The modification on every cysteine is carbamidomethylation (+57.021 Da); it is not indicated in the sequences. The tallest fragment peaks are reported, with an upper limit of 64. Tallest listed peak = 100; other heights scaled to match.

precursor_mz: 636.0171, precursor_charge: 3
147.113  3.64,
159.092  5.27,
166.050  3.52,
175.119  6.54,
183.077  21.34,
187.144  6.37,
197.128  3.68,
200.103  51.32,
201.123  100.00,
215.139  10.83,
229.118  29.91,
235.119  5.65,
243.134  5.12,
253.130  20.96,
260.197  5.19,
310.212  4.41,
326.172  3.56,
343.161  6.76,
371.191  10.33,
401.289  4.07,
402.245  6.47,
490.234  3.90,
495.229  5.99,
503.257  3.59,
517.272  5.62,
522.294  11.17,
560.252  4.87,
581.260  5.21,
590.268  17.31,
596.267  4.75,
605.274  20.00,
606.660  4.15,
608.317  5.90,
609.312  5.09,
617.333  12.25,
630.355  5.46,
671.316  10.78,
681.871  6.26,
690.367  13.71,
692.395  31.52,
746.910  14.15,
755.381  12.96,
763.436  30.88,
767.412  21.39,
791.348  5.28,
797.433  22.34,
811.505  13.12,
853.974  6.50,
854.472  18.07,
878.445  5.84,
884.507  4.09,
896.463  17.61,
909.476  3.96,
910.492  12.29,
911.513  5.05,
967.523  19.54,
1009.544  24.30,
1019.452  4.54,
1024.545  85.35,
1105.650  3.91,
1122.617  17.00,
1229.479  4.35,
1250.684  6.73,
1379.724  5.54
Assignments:
| m/z | ion |
|---|---|
| 175.119 | y1 |
| 183.077 | b2-NH3 |
| 200.103 | b2 |
| 343.161 | internal LDN |
| 371.191 | internal LEQ |
| 402.245 | y3 |
| 517.272 | y4 |
| 617.333 | y10-NH3 2+ |
| 630.355 | y5 |
| 690.367 | y11 2+ |
| 746.910 | y12 2+ |
| 767.412 | y6 |
| 797.433 | y13 2+ |
| 853.974 | y14 2+ |
| 878.445 | y7-H2O |
| 896.463 | y7 |
| 1009.544 | y8 |
| 1122.617 | y9 |
| 1250.684 | y10 |
| 1379.724 | y11 |
Proposed peptides: {"AQLTLEQILEHLDNLR": 0.99}
Mods: none
Formula: C83H140N24O27
Error: -1.3 ppm
Matched intensity: 33%
Species: Homo sapiens

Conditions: In terms of species, the sample is from Homo sapiens. Recorded for this sample: run type: fraction series; strain: Hep3B; material: cells; health: hepatocellular carcinoma; method: Q Exactive, data-dependent LC-MS/MS; fraction: fraction 16. Peptide fragmentation: HCD.